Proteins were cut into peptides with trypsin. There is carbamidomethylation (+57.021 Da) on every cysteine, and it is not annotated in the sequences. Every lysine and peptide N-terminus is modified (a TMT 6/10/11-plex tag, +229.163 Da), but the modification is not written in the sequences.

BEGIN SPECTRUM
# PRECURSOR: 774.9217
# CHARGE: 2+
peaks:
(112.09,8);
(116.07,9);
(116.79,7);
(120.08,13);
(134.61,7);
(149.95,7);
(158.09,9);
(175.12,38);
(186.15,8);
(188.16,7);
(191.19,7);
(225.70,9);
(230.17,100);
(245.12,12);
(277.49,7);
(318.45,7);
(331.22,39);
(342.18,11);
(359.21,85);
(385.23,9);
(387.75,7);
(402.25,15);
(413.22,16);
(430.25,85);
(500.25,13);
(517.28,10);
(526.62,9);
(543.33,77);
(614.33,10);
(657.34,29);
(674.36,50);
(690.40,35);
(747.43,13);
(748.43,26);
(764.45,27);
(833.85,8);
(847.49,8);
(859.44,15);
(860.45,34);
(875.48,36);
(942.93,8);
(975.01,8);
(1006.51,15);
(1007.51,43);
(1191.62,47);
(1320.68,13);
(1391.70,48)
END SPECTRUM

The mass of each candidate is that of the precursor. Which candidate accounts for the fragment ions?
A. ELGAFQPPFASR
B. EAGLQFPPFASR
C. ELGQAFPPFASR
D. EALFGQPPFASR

EALFGQPPFASR, option D. Matches among the b and y ions: 5 for A, 5 for B, 4 for C and 10 for D.

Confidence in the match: firm, 99%
Fragment annotation: imm R-NH3 at 112.09, imm F at 120.08, y1-NH3 at 158.09, y1 at 175.12, intact tag at 230.17, y2-NH3 at 245.12, a1 at 331.22, PPF internal at 342.18, b1 at 359.21, a2 at 402.25, PPFA internal at 413.22, b2 at 430.25, PPFAS internal at 500.25, b3 at 543.33, y6-NH3 at 657.34, y6 at 674.36, b4 at 690.40, b5 at 747.43, a6 at 847.49, y8 at 859.44, b6 at 875.48, y9 at 1006.51